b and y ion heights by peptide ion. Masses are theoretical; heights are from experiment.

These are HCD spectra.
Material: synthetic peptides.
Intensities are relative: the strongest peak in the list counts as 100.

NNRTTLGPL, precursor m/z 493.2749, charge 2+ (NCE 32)
132.102 1 y1
229.155 79 y2
286.176 25 y3
294.148 1 b5^2
379.201 1 b7^2
385.194 5 b3
399.260 1 y4
427.728 1 b8^2
486.242 2 b4
587.290 15 b5
700.374 31 b6
757.395 100 b7
871.500 2 y8

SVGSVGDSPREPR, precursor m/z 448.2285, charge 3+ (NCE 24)
175.119 1 y1
187.108 10 b2
244.129 1 b3
272.172 9 y2
327.688 1 y5^2
331.161 1 b4
371.204 5 y6^2
401.214 1 y3
428.717 1 y7^2
430.230 1 b5
457.228 5 y8^2
506.762 4 y9^2
550.278 4 y10^2
578.789 100 y11^2
628.323 1 y12^2
654.368 1 y5
913.449 1 y8

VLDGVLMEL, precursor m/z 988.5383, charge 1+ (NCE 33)
213.160 27 b2
328.187 16 b3
385.208 100 b4
392.185 7 y3
484.277 46 b5
597.361 12 b6

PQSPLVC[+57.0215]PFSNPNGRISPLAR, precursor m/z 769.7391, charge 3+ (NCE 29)
175.119 12 y1
226.119 41 b2
313.151 27 b3
456.293 3 y4
763.415 45 y14^2
843.431 53 y15^2
892.965 25 y16^2
949.507 14 y17^2
998.033 96 y18^2
1041.549 100 y19^2
1105.579 10 y20^2

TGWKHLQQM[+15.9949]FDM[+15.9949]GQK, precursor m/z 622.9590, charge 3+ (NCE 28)
147.113 59 y1
159.076 45 b2
275.171 4 y2
332.193 25 y3
345.156 31 b3
362.200 5 b6^2
371.165 6 y6^2
426.230 71 b7^2
444.683 18 y7^2
473.251 17 b4
479.228 76 y4
490.259 61 b8^2
508.712 13 y8^2
563.777 46 b9^2
572.742 18 y9^2
594.255 51 y5
610.310 21 b5
629.284 15 y10^2
637.311 12 b10^2
694.824 66 b11^2
697.813 50 y11^2
723.394 62 b6
741.324 100 y6
761.861 78 y12^2
768.342 7 b12^2
796.853 18 b13^2
851.452 61 b7
854.900 55 y13^2
860.882 17 b14^2
883.411 37 y14^2
888.359 48 y7
979.511 11 b8
1016.418 40 y8